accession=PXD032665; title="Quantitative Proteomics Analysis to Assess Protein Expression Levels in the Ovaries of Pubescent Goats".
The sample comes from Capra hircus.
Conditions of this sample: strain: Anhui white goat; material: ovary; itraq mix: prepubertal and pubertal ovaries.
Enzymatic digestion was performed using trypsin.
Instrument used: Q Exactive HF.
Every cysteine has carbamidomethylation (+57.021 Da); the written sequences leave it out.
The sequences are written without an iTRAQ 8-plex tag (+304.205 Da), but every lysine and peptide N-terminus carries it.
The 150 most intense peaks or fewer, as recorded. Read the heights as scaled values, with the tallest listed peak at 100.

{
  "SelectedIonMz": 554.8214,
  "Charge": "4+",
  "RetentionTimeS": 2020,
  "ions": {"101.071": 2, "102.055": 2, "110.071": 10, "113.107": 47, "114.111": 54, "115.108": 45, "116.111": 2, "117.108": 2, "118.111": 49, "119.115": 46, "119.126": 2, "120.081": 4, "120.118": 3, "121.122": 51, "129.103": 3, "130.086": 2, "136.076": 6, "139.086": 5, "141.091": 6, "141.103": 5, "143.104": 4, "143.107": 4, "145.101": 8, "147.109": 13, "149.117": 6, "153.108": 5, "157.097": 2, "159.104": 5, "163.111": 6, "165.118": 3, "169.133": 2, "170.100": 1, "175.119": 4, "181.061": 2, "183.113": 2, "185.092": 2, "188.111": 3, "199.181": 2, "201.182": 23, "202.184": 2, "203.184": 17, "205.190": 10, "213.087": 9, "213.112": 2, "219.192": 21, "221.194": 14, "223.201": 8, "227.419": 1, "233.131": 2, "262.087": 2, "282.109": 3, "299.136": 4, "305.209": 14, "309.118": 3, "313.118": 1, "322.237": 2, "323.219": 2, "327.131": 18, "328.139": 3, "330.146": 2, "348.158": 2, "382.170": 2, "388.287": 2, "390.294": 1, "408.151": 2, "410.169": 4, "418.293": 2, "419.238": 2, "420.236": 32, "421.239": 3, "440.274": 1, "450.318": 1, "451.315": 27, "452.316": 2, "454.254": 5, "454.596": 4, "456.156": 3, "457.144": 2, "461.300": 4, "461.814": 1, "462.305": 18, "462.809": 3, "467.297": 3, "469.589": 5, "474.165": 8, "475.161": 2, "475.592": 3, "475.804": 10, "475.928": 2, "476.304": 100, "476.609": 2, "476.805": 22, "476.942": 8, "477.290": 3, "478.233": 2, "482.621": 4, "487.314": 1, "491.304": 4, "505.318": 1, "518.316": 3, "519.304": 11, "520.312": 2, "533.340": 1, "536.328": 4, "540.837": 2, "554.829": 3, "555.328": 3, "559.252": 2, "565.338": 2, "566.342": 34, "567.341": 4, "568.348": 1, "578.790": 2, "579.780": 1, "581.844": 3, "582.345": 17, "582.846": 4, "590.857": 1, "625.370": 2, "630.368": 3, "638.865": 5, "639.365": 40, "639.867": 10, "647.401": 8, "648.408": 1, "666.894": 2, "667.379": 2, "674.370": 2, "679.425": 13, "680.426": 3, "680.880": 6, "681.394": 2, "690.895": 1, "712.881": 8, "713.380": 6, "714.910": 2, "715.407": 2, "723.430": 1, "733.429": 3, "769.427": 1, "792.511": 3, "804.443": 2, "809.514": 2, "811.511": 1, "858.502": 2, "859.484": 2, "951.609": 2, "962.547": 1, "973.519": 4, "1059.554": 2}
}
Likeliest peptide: DVKPDNM(ox)LLDK (very high, 99%)
Chemical formula: C76[13C]21H166N23[15N]3O29S
Calculated mass: 2215.2650 Da
Precursor mass error: -3.8 ppm
Explained intensity: 60%
Bond coverage: 9 of 10
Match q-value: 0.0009
Precursor neutral mass: 2215.256 Da
Order taken from the database: P4-D5
Annotated peaks:
ion	m/z
tag reporter	113.107
tag reporter	114.111
tag reporter	115.108
tag reporter	116.111
tag reporter	117.108
tag reporter	118.111
tag reporter	119.115
tag reporter	120.118
tag reporter	121.122
internal-PD-CO	185.092
internal-PD	213.087
cleaved tag	305.209
b1	420.236
b1+i	421.239
y1	451.315
y1+i	452.316
b3-H2O^2	467.297
internal-PDNM(ox)	474.165
b3^2	476.304
b3^2+i	476.805
b2	519.304
b2+i	520.312
y2	566.342
y2+i	567.341
y2+2i	568.348
b5^2	582.345
b5^2+i	582.846
b6^2	639.365
b6^2+i	639.867
y3	679.425
y3+i	680.426
b7^2	712.881
b7^2+i	713.380
b8^2	769.427
y4	792.511
b3	951.609